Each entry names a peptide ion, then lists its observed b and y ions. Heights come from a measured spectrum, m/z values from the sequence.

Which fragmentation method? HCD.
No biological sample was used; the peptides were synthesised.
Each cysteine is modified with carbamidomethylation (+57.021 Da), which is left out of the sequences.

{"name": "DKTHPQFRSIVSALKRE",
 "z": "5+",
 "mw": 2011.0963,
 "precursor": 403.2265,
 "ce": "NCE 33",
 "ions": [[432.257, 100.0, "y3"], [703.410, 58.7, "y6"], [545.341, 48.4, "y4"], [510.963, 36.3, "y13(3+)"], [717.415, 33.2, "y12(2+)"], [616.378, 24.1, "y5"], [304.162, 24.0, "y2"], [653.385, 24.0, "y11(2+)"], [482.236, 20.3, "b4"], [273.174, 17.2, "y4(2+)"], [765.941, 15.9, "y13(2+)"], [352.208, 14.3, "y6(2+)"], [437.239, 13.1, "b11(3+)"], [148.060, 12.4, "y1"], [802.478, 11.2, "y7"], [605.820, 11.1, "b10(2+)"], [435.926, 10.8, "y11(3+)"], [478.612, 10.6, "y12(3+)"], [698.870, 10.4, "b12(2+)"], [655.354, 8.1, "b11(2+)"], [404.216, 7.4, "b10(3+)"], [244.129, 7.4, "b2"], [241.622, 7.0, "b4(2+)"], [366.521, 6.7, "b9(3+)"], [308.692, 6.6, "y5(2+)"], [401.743, 6.5, "y7(2+)"], [173.092, 5.9, "b3(2+)"], [345.177, 4.9, "b3"], [216.632, 3.6, "y3(2+)"]]}

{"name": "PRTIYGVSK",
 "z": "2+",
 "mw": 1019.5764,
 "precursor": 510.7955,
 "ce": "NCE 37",
 "ions": [[688.378, 100.0, "b6"], [234.145, 69.4, "y2"], [147.113, 43.6, "y1"], [787.446, 38.1, "b7"], [254.161, 11.0, "b2"], [631.356, 10.4, "b5"], [468.293, 9.9, "b4"], [874.478, 9.6, "b8"], [390.235, 6.0, "y4"], [355.209, 5.2, "b3"], [553.298, 4.1, "y5"], [344.692, 3.3, "b6(2+)"], [767.430, 3.2, "y7"], [333.213, 2.9, "y3"], [462.269, 1.7, "y8(2+)"], [666.382, 1.6, "y6"], [437.743, 1.2, "b8(2+)"], [923.531, 0.9, "y8"], [316.182, 0.8, "b5(2+)"], [394.227, 0.5, "b7(2+)"]]}

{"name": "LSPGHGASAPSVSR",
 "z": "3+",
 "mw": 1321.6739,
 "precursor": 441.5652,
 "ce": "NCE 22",
 "ions": [[561.786, 100.0, "y12(2+)"], [273.156, 25.8, "y5(2+)"], [201.123, 24.0, "b2"], [605.302, 21.4, "y13(2+)"], [545.304, 16.1, "y5"], [484.749, 6.1, "y10(2+)"], [778.384, 4.7, "b9"], [448.251, 4.6, "y4"], [513.260, 3.8, "y11(2+)"], [389.696, 3.0, "b9(2+)"], [438.222, 2.4, "b10(2+)"], [703.373, 1.8, "y7"], [831.432, 1.7, "y9"], [531.272, 1.7, "b12(2+)"], [175.119, 1.6, "y1"], [308.674, 1.4, "y6(2+)"], [707.347, 1.3, "b8"], [361.219, 1.2, "y3"], [416.220, 1.1, "y9(2+)"]]}

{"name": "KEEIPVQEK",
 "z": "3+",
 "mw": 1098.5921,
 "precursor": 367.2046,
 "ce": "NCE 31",
 "ions": [[387.187, 100.0, "b3"], [500.271, 53.4, "b4"], [258.145, 40.9, "b2"], [404.214, 38.1, "y3"], [600.335, 35.6, "y5"], [503.282, 35.5, "y4"], [300.671, 26.7, "y5(2+)"], [147.113, 22.9, "y1"], [276.155, 19.1, "y2"], [597.324, 4.6, "b5"], [486.256, 1.0, "y8(2+)"]]}